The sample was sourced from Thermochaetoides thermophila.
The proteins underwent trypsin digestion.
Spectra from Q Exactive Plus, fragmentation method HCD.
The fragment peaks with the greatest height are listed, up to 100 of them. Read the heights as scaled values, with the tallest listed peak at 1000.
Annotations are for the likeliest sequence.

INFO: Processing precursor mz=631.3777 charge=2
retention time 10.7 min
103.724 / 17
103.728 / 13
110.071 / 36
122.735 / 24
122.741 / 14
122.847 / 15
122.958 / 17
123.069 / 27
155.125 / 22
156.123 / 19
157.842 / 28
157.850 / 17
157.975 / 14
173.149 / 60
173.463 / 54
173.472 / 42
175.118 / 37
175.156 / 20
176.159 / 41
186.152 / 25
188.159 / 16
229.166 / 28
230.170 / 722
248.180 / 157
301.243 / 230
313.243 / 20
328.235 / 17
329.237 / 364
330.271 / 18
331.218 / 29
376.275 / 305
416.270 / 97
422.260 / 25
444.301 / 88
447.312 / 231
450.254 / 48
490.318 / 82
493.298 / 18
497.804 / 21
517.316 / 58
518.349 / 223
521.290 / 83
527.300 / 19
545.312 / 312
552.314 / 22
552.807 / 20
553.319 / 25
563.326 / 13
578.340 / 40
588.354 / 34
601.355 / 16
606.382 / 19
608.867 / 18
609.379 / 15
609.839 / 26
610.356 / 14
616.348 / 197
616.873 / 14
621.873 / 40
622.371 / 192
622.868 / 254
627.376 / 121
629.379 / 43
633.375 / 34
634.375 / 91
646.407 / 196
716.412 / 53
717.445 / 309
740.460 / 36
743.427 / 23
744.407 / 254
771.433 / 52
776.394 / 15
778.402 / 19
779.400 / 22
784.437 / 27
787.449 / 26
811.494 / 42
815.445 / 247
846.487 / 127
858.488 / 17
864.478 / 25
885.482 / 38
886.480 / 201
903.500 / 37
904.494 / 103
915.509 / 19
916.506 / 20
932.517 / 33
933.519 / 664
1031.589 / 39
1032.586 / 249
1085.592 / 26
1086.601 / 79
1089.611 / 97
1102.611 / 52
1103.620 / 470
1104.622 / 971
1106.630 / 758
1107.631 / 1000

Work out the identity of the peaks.
- 376.275: y1 +K[TMT6plex]
- 447.312: y2 +A
- 518.349: y3 +A
- 646.407: y4 +Q
- 717.445: y5 +A
- 846.487: y6 +E
- 933.519: y7 +S
- 329.237: b1 +[TMT6plex]-V
- 416.270: b2 +S
- 545.312: b3 +E
- 616.348: b4 +A
- 744.407: b5 +Q
- 815.445: b6 +A
- 886.480: b7 +A
- 629.379: y4-NH3
- 915.509: y7-H2O
- 527.300: b3-H2O
- 301.243: a1
- 517.316: a3
- 588.354: a4
- 716.412: a5
- 787.449: a6
- 858.488: a7
- 622.371: p-H2O(2+)
- 622.868: p-NH3(2+)
- 230.170: cleaved tag
- 916.506: y7-H2O isotope

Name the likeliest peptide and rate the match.
- [TMT6plex]-VSEAQAAK[TMT6plex] (prob. 99%)

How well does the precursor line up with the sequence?
The theoretical value, m/z 631.3794, yields a relative error of -2.8 ppm.

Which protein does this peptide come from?
MIF4G domain-containing protein (CTHT_0071550, G0SFP0, Chaetomium thermophilum), residues 1137 to 1144.

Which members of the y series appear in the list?
y1, y2, y3, y4, y5, y6 and y7.

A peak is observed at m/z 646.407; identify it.
m/z 646.407 = y4; the last 4 residues (QAAK), charge 1+.